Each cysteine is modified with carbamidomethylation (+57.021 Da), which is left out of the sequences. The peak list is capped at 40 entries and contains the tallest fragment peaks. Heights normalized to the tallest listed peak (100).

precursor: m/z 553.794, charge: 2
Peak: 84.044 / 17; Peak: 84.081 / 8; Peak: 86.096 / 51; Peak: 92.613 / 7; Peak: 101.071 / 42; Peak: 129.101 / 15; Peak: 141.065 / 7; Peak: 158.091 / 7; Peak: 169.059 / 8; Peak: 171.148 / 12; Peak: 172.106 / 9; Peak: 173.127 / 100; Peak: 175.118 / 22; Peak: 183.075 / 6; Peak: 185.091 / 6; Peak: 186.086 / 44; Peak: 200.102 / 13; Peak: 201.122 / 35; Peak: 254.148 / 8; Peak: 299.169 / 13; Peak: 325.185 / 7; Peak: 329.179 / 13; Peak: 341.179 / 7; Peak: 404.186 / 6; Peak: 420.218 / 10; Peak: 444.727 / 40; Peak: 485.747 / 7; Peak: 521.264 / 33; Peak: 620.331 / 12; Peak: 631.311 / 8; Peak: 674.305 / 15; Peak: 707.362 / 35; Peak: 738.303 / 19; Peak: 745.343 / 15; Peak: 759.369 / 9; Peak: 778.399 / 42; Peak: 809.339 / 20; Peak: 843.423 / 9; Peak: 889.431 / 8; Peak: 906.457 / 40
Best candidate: TVQASVTSASR [very strong, 99%]
Modifications: none
Formula: C44H79N15O18
Calculated monoisotopic mass: 1105.5728 Da
Matched intensity: 63%
Source protein: Non-muscle caldesmon-like (lsp1a, A0A671U8L8)
Residues the ladder does not order: T1-V2, S8-S10
Peaks accounted for: 173.127 a2+, 778.399 y8+, 101.071 imm(Q), 444.727 y9-H2O++, 906.457 y9+, 707.362 y7+, 201.122 b2+, 521.264 y5+, 175.118 y1+, 84.044 imm(Q-NH3), 299.169 internal VQA, 329.179 b3+, 200.102 internal QA, 620.331 y6+, 420.218 y4+, 172.106 internal QA-CO, 889.431 y9-NH3+, 158.091 y1-NH3+

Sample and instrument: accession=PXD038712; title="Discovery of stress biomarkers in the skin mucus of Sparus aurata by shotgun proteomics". This one is from Sparus aurata. The sample: material: skin mucus; treatment: hypoxia. The proteins were cleaved with trypsin. Data were collected on Q Exactive.